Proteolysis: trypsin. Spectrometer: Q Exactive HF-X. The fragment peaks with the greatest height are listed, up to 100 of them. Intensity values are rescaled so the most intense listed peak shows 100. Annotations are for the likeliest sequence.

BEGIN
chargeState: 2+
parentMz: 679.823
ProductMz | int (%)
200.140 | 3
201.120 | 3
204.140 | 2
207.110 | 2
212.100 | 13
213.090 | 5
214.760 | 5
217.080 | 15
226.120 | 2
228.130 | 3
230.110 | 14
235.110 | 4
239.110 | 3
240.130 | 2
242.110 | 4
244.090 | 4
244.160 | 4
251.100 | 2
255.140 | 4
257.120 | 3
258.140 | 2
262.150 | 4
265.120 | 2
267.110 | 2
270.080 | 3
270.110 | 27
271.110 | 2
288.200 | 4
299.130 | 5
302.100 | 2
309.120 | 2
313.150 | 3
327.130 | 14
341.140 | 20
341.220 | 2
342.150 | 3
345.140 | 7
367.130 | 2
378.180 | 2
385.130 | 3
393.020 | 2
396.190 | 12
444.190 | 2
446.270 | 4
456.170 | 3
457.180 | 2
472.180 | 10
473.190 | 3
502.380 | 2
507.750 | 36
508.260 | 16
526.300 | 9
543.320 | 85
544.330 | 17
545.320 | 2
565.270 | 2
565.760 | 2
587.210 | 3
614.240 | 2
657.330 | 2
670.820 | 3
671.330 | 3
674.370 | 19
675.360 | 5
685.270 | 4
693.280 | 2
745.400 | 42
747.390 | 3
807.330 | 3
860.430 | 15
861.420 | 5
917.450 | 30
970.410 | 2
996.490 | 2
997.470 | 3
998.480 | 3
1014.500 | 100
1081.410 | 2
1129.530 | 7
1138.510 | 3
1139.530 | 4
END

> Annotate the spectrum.
288.20 -> y2 +IR, 446.27 -> y4 +GT, 543.32 -> y5 +P, 674.37 -> y6 +M, 745.40 -> y7 +A, 860.43 -> y8 +D, 917.45 -> y9 +G, 1014.50 -> y10 +P, 507.75 -> y10²⁺, 1129.53 -> y11 +D, 565.27 -> y11²⁺, 230.11 -> b3 +GAT, 345.14 -> b4 +D, 614.24 -> b7 +PGD, 685.27 -> b8 +A, 970.41 -> b11 +MPG, 526.30 -> y5-NH3, 657.33 -> y6-NH3, 996.49 -> y10-H2O, 997.47 -> y10-NH3, 212.10 -> b3-H2O, 327.13 -> b4-H2O, 670.82 -> parent-H2O²⁺, 217.08 -> int. TD, 244.09 -> int. GDA, 270.11 -> int. DPG, 998.48 -> y10-NH3 13C

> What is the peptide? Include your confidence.
GATDPGDAMPGTIR [0.99]

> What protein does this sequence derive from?
Nucleoside diphosphate kinase (Nme3, A6HCY6), residues 109 to 122.

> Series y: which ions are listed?
y2, y4, y5, y6, y7, y8, y9, y10 and y11.